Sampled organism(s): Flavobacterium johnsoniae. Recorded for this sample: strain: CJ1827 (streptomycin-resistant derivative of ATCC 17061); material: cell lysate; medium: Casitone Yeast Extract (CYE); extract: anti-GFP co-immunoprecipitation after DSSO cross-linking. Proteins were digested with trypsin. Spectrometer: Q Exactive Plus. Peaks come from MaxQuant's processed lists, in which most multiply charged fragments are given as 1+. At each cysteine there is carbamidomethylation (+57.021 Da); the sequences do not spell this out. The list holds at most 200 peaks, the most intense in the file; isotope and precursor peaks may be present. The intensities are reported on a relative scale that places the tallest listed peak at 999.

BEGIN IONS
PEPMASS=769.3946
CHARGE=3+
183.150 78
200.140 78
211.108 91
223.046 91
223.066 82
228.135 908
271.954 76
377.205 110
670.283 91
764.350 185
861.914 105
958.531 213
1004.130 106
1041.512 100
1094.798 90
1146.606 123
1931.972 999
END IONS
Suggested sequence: LNFPISCSQIEENGIVKTEK (confidence 60%)
Observed mass: 2305.162 Da
Peak labels:
a2: 200.140
b2-NH3: 211.108
b2: 228.135
y3: 377.205
y10: 1146.606
y17: 1931.972